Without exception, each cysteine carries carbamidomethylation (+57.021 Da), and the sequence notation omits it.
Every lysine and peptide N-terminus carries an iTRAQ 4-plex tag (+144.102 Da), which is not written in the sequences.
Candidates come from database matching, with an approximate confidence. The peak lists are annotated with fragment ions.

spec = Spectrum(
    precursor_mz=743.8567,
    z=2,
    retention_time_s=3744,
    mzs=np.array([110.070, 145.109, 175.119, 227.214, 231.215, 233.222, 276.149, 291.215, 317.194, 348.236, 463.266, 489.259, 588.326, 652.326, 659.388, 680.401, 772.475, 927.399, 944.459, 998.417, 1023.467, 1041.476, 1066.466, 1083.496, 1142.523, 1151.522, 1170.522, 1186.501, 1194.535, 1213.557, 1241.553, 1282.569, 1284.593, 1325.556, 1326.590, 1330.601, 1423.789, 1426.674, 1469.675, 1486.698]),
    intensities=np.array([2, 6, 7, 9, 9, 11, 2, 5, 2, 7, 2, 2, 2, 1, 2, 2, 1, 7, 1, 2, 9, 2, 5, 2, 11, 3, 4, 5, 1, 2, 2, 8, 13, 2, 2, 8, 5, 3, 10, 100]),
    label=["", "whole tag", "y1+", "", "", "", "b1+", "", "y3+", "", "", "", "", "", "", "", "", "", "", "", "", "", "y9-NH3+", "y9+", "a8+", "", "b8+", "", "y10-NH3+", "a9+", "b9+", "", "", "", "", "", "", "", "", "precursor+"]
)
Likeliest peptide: MQPAFWNEAAR with a sodium ion in place of a proton (+21.982 Da) (unlocalised) - about even
Precursor neutral mass: 1485.699 Da

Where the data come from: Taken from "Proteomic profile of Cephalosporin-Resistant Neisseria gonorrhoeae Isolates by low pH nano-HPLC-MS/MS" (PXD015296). Source organism: Neisseria gonorrhoeae. The sample: material: cells; medium: GC agar; time: 20 h growth; extract: whole-cell lysate, tryptic peptides; itraq channels: reference strain ATCC 49226 (114) and three cephalosporin-resistant clinical isolates (115, 116, 117). The sample was digested using trypsin. MS instrument: Q Exactive.